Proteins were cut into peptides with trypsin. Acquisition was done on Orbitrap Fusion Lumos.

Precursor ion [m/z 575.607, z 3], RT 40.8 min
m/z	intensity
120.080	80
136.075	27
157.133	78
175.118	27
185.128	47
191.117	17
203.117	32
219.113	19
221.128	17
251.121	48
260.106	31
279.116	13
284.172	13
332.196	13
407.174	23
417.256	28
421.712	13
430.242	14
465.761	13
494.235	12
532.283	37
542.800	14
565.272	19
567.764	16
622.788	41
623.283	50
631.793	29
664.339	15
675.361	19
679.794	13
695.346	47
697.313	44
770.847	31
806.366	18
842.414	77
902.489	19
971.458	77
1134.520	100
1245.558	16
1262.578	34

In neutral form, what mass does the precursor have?
Subtract 1.00728 from the m/z and multiply the result by 3: 1723.799 Da.

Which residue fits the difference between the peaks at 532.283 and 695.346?
The peaks are 163.063 apart, matching tyrosine (Y) with residue mass 163.063.

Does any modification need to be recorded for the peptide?
No.

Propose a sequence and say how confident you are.
- LAFMQYEFYDNKR: firm, 99%

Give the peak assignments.
175.118 y1, 417.256 y3, 532.283 y4, 695.346 y5, 842.414 y6, 421.712 y6^2+, 971.458 y7, 1134.520 y8, 567.764 y8^2+, 1262.578 y9, 631.793 y9^2+, 697.313 y10^2+, 770.847 y11^2+, 806.366 y12^2+, 185.128 b2, 332.196 b3, 1245.558 y9-17, 622.788 y9-18^2+, 623.283 y9-17^2+, 157.133 a2, 191.117 int AF-28, 219.113 int AF, 251.121 int FM-28, 260.106 int MQ, 279.116 int FM, 407.174 int FMQ, 120.080 Imm-F, 136.075 Imm-Y

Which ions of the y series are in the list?
y1, y3, y4, y5, y6, y7, y8, y9, y10, y11 and y12.

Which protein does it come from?
Ribonuclease E/G (CTM59_01090, A0A2M8TLG5), residues 499 to 511 (shared; other genes: 7).

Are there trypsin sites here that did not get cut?
It contains 1, located after K12.